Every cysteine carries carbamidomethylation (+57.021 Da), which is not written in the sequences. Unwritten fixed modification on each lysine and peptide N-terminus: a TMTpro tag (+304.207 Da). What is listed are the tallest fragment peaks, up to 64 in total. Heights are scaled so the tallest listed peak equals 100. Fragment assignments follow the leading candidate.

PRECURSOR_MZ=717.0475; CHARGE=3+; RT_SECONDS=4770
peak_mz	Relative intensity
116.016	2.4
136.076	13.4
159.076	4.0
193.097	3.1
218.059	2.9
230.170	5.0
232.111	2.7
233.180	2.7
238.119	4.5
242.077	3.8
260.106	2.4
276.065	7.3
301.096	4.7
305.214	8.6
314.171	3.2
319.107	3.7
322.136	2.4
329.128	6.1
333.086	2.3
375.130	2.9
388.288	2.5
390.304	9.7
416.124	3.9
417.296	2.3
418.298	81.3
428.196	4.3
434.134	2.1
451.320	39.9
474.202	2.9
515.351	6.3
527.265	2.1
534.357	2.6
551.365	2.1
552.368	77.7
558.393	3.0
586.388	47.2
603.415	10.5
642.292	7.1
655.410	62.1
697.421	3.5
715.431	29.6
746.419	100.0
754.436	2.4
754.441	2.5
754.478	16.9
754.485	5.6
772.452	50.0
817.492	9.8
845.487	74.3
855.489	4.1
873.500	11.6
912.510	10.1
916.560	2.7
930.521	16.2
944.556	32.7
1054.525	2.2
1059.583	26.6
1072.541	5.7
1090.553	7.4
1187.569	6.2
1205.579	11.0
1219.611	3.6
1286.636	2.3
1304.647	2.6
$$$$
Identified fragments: Imm-Y (136.076); int GT (159.076); int CG (218.059); int CV-CO (232.111); int CV (260.106); int DC (276.065); int CGT-H2O (301.096); intact tag (305.214); int VVD (314.171); int CGT (319.107); int PAC (329.128); int DCG (333.086); int VDC (375.130); a1 (390.304); b1 (418.298); int PACV (428.196); int DCGT (434.134); y1 (451.320); int CVVD (474.202); b2 (515.351); int PACVV (527.265); y2-H2O (534.357); y2 (552.368); a3 (558.393); b3 (586.388); int PACVVD (642.292); y3-H2O (697.421); y3 (715.431); b4 (746.419); y4-H2O (754.441); y4 (772.452); a5 (817.492); b5 (845.487); y5-H2O (855.489); y5 (873.500); y6-H2O (912.510); a6 (916.560); y6 (930.521); b6 (944.556); b7 (1059.583); y7-H2O (1072.541); y7 (1090.553); y8-H2O (1187.569); y8 (1205.579); b8 (1219.611); y9-H2O (1286.636); y9 (1304.647)
Assignment: LPACVVDCGTGYTK
Confidence in the match: secure
PTMs: only the fixed ones | Molecular formula: C81[13C]14H155N19[15N]4O28S2 | Mass error: +0.1 ppm | From protein: Actin-related protein 3 (Actr3, Q4V7C7) | Residues: 5-18 | Observed mass: 2148.121 Da | Order taken from the database: none

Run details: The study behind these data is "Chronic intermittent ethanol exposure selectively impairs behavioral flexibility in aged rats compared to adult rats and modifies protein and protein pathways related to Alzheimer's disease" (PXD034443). The sample is from Rattus norvegicus. Sample details: material: hippocampus; time: young adult (8 weeks old at start); tmt mix: ethanol gavage and water gavage rats; fraction: 8. Digest: trypsin. The experiment used Q Exactive HF as its mass spectrometer.